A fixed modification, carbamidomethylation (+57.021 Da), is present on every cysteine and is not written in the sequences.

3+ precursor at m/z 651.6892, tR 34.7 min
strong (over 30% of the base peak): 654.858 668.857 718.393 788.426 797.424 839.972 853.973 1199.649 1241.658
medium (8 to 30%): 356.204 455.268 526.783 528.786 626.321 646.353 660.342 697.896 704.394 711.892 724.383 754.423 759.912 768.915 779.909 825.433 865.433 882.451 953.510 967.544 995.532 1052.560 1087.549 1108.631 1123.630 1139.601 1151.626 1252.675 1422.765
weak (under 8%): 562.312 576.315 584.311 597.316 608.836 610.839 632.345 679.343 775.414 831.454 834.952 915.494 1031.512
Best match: NGIAVEKPIYNHVTGLLD
ID confidence: 99%
Mods: none
Theoretical neutral mass: 1952.0367 Da
Bond coverage: 11 of 17
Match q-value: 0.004
From protein: Phosphoribulokinase, chloroplastic (At1g32060, P25697)
Termini: one end was not made by the enzyme
Residues the ladder does not order: N1-I3, A4-V5, P8-I9, Y10-N11, L17-D18
Ion assignments: y7 = 754.423, y9 = 1031.512, y11 = 1241.658, y15²⁺ = 834.952, b5 = 455.268, b6 = 584.311, b11 = 1199.649, b12²⁺ = 668.857, b13²⁺ = 718.393, b14²⁺ = 768.915, b15²⁺ = 797.424, b16²⁺ = 853.973, b12-NH3²⁺ = 660.342, b14-H2O²⁺ = 759.912, b15-H2O²⁺ = 788.426, int. PIYNHV = 724.383

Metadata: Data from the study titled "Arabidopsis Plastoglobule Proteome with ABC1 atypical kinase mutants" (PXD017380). Species: Arabidopsis thaliana. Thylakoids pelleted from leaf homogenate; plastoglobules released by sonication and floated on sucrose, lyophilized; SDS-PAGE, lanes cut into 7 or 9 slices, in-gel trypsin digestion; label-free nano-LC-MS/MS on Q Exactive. Recorded for this sample: strain: Col-0; time: 2.5 weeks growth; medium: soil, 16 hour photoperiod. Digestion: trypsin. MS used: Q Exactive.